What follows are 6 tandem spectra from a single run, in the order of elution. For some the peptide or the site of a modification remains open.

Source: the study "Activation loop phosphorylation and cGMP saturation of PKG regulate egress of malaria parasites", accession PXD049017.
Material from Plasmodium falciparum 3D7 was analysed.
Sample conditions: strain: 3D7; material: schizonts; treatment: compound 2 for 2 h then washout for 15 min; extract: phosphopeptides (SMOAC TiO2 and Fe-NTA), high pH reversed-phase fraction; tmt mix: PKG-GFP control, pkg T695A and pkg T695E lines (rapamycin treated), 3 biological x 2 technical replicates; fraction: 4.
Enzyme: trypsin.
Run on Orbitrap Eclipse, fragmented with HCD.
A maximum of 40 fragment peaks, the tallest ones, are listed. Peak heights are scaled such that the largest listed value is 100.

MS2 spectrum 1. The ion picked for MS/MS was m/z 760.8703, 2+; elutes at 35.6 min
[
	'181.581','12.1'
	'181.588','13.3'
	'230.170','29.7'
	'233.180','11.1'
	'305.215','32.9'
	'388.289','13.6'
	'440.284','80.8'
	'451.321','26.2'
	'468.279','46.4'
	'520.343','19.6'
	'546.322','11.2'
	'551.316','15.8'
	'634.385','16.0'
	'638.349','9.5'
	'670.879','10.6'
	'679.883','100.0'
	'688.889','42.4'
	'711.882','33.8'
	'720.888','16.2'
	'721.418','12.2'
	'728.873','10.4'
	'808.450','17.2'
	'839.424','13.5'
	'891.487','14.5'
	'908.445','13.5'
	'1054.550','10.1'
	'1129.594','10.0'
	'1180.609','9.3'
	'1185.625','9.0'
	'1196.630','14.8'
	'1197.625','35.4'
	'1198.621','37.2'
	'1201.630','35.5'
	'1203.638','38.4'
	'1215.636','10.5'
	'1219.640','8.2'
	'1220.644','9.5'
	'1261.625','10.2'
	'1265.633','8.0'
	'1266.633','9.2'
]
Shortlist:
* [TMTpro]-YM[Oxidation]SSNS[Phospho]K[TMTpro] [98%]
Chemical formula: C49[13C]14H104N11[15N]4O23PS | Theoretical neutral mass: 1519.7239 Da | Error: +1.4 ppm | Intensity explained: 38% | Species: Plasmodium falciparum
Marked peaks: 305.22 -> tag ion, 440.28 -> a1, 451.32 -> y1, 468.28 -> b1, 520.34 -> y2-H3PO4, 551.32 -> b2-CH4SO, 634.39 -> y3-H3PO4, 638.35 -> b3-CH4SO, 711.88 -> parent-H3PO4^2, 721.42 -> y4-H3PO4, 728.87 -> parent-CH4SO^2, 808.45 -> y5-H3PO4, 839.42 -> b5-CH4SO

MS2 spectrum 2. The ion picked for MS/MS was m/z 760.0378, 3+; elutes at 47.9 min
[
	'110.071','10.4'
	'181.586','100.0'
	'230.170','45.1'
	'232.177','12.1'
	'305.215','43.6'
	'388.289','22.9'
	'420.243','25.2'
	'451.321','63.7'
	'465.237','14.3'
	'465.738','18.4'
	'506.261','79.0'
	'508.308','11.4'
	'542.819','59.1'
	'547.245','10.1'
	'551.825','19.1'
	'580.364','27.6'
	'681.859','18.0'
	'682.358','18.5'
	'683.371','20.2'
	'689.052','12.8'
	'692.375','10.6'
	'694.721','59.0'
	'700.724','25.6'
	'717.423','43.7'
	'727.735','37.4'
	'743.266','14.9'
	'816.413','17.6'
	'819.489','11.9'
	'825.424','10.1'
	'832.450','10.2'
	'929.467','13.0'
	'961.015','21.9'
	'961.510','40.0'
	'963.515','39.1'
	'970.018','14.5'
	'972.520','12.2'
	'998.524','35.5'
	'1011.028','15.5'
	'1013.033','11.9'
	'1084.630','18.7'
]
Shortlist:
* [TMTpro]-DK[TMTpro]YS[Phospho]PS[Phospho]DHEK[TMTpro] [99%]
Chemical formula: C75[13C]21H153N17[15N]6O35P2 | Theoretical neutral mass: 2277.0901 Da | Error: +0.6 ppm | Intensity explained: 32% | Species: Plasmodium falciparum
Marked peaks: 110.07 -> imm(H), 305.22 -> tag ion, 420.24 -> b1, 451.32 -> y1, 508.31 -> b3^2, 542.82 -> b4-H3PO4^2, 580.36 -> y2, 717.42 -> y3, 832.45 -> y4, 998.52 -> y6-H3PO4, 1084.63 -> b4-H3PO4

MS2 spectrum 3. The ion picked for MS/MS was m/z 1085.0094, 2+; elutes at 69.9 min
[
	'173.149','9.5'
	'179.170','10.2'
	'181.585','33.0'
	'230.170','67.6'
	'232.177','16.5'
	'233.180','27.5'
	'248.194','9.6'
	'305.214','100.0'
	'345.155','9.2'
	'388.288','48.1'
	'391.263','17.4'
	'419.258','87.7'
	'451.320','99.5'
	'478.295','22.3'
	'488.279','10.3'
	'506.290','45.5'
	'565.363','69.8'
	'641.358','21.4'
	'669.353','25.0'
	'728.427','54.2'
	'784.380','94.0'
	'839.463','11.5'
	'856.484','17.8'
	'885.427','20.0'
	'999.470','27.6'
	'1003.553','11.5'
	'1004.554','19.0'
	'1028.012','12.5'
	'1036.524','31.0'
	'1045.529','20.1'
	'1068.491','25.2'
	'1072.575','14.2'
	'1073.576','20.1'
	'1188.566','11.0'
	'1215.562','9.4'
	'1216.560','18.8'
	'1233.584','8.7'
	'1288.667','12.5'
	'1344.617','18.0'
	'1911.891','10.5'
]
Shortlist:
* [TMTpro]-NSYDTNS[Phospho]FQYNK[TMTpro] [99%]
Chemical formula: C80[13C]14H140N19[15N]4O33P | Theoretical neutral mass: 2168.0073 Da | Error: -1.4 ppm | Intensity explained: 65% | Species: Plasmodium falciparum
Marked peaks: 305.21 -> tag ion, 391.26 -> a1, 419.26 -> b1, 451.32 -> y1, 478.30 -> a2, 488.28 -> b2-H2O, 506.29 -> b2, 565.36 -> y2, 641.36 -> a3, 669.35 -> b3, 728.43 -> y3, 784.38 -> b4, 839.46 -> y4-NH3, 856.48 -> y4, 885.43 -> b5, 999.47 -> b6, 1003.55 -> y5, 1068.49 -> b7-H3PO4, 1072.58 -> y6-H3PO4, 1215.56 -> b8-H3PO4

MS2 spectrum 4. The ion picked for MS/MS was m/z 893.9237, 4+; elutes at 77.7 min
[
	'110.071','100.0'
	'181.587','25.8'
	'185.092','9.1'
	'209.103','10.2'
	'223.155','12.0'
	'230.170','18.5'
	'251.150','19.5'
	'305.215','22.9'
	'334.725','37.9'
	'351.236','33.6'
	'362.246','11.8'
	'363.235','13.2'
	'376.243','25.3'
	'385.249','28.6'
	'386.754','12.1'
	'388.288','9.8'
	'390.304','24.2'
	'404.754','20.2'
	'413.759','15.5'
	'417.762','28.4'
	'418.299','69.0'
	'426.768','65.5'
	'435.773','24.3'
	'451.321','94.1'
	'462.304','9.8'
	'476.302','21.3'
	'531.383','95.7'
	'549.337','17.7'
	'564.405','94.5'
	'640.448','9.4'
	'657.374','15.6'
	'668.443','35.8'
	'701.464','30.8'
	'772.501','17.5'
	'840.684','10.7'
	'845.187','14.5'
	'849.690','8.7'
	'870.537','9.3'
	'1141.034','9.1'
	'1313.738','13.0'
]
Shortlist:
* [TMTpro]-ILHTTVQTDYSS[Phospho]NRS[Phospho]NC[Carbamidomethyl]ETEAHLK[TMTpro] [20%]
* [TMTpro]-ILHTTVQTDYS[Phospho]S[Phospho]NRSNC[Carbamidomethyl]ETEAHLK[TMTpro] [15%]
* [TMTpro]-ILHTTVQTDYS[Phospho]SNRS[Phospho]NC[Carbamidomethyl]ETEAHLK[TMTpro] [15%]
* [TMTpro]-ILHTTVQTDYSS[Phospho]NRSNC[Carbamidomethyl]ET[Phospho]EAHLK[TMTpro] [5%]
Marked peaks, assuming the first: 110.07 -> imm(H), 209.10 -> AH internal, 223.16 -> LH-CO internal, 251.15 -> LH internal, 305.22 -> tag ion, 334.73 -> b3^2, 351.24 -> y3^2, 376.24 -> b4-H2O^2, 385.25 -> b4^2, 386.75 -> y4^2, 390.30 -> a1, 418.30 -> b1, 426.77 -> b5-H2O^2, 435.77 -> b5^2, 451.32 -> y1, 476.30 -> b6-H2O^2, 531.38 -> b2, 549.34 -> b7^2, 564.41 -> y2, 640.45 -> a3, 657.37 -> b9^2, 668.44 -> b3, 701.46 -> y3, 772.50 -> y4, 870.54 -> b5, 1313.74 -> b9

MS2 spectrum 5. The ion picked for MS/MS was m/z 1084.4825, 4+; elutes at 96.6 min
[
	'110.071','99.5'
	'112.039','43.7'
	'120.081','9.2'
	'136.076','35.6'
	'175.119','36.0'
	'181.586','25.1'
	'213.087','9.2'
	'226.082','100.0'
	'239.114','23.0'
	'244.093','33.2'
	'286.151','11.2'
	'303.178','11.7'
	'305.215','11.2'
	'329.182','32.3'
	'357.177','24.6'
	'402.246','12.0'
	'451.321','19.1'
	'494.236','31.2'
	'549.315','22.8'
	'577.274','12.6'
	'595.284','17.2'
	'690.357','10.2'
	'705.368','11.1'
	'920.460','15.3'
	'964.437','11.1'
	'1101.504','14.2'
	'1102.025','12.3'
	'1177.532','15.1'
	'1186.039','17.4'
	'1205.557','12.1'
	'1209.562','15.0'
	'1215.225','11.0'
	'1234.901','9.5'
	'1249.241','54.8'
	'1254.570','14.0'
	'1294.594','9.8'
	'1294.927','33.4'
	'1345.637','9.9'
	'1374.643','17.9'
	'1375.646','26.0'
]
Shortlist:
* [Acetyl]-SNIHTLAEYRDDYAENTPFNRTPDYYQSQSS[Phospho]FVQR [45%]
* [Acetyl]-SNIHTLAEYRDDYAENTPFNRTPDYYQSQS[Phospho]SFVQR [40%]
Species: Plasmodium falciparum
Marked peaks, assuming the first: 110.07 -> imm(H), 120.08 -> imm(F), 136.08 -> imm(Y), 175.12 -> y1, 213.09 -> PD internal, 226.08 -> b2-H2O, 239.11 -> HT internal, 244.09 -> b2, 286.15 -> y2-NH3, 303.18 -> y2, 329.18 -> a3, 357.18 -> b3, 402.25 -> y3, 494.24 -> b4, 549.32 -> y4, 577.27 -> b5-H2O, 595.28 -> b5, 690.36 -> b6-H2O, 705.37 -> y6-H3PO4, 920.46 -> y8-H3PO4, 1374.64 -> b23^2

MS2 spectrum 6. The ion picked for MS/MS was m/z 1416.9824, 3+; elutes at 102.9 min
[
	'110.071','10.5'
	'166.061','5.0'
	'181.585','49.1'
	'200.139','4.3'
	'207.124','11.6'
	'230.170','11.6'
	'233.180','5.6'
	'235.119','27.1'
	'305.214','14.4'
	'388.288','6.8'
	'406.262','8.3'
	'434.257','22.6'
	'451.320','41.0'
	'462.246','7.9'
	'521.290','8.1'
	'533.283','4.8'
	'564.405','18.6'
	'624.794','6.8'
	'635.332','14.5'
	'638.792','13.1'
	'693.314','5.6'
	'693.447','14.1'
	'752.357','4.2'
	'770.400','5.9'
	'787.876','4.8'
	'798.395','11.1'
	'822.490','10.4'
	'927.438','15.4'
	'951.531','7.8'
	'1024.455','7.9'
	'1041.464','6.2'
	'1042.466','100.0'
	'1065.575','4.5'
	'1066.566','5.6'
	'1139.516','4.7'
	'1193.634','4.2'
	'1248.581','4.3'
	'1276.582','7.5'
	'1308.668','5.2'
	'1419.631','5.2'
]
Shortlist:
* [TMTpro]-ESNYEDPHLNAC[Carbamidomethyl]LS[Phospho]DSNIDGVNINQNEEELK[TMTpro] [45%]
* [TMTpro]-ESNYEDPHLNAC[Carbamidomethyl]LSDS[Phospho]NIDGVNINQNEEELK[TMTpro] [45%]
Species: Plasmodium falciparum
Marked peaks, assuming the first: 110.07 -> imm(H), 207.12 -> PH-CO internal, 235.12 -> PH internal, 305.21 -> tag ion, 406.26 -> a1, 434.26 -> b1, 451.32 -> y1, 462.25 -> PHLN internal, 521.29 -> b2, 533.28 -> PHLNA internal, 564.41 -> y2, 635.33 -> b3, 638.79 -> b8^2, 693.31 -> PHLNAC[Carbamidomethyl] internal, 693.45 -> y3, 752.36 -> b10^2, 770.40 -> a4, 787.88 -> b11^2, 798.40 -> b4, 822.49 -> y4, 927.44 -> b5, 951.53 -> y5, 1024.46 -> b6-H2O, 1042.47 -> b6, 1065.58 -> y6, 1139.52 -> b7, 1193.63 -> y7, 1248.58 -> a8, 1276.58 -> b8